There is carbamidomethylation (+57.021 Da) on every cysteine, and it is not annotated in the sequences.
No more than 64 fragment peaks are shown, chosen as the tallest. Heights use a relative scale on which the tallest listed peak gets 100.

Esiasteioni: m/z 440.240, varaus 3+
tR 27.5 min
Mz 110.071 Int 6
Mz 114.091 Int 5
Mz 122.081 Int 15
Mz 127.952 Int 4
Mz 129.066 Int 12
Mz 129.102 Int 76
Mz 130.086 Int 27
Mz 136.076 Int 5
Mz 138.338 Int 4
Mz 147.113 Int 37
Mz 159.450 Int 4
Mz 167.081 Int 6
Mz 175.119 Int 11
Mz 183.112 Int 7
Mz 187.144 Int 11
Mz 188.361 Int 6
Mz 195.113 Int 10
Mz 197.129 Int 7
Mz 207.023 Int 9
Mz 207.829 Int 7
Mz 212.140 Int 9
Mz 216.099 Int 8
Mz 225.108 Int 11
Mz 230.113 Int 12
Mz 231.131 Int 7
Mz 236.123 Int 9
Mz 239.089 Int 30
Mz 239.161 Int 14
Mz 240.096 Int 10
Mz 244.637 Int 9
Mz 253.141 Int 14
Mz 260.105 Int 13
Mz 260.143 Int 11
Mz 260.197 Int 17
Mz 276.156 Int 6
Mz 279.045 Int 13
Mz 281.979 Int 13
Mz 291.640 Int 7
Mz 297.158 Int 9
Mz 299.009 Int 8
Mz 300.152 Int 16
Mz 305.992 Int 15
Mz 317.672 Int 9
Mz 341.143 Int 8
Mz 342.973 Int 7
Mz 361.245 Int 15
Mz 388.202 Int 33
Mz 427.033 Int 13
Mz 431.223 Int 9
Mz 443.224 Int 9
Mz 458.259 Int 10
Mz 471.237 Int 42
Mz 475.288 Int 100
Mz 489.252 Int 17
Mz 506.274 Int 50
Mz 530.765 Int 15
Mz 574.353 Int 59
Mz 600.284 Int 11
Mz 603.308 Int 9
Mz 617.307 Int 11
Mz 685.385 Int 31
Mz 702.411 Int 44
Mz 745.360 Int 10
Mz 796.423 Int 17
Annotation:
- y1, 147.113
- y2, 260.197
- y3, 361.245
- y4, 475.288
- y5, 574.353
- y6, 702.411
- b2, 260.143
- b3, 388.202
- b4, 489.252
- b5, 617.307
- b6, 745.360
- y1-H2O, 129.102
- y1-NH3, 130.086
- y4-NH3, 458.259
- y6-NH3, 685.385
- b4-H2O, 471.237
- b4-H2O^2, 236.123
- b5-NH3, 600.284
- b5-H2O^2, 300.152
- int. NT, 216.099
- int. QT, 230.113
- int. MQ, 260.105
- int. QVNT, 443.224
Ranked matches:
1) KMQTQQVNTLK [0.90]
Elemental formula: C55H99N17O18S
Calculated monoisotopic mass: 1317.7075 Da
Intensity explained: 58%
Bond coverage: 9 of 10
Stretches of unproven order: K1-M2

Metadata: The sample comes from Homo sapiens. Fragmentation was done with HCD.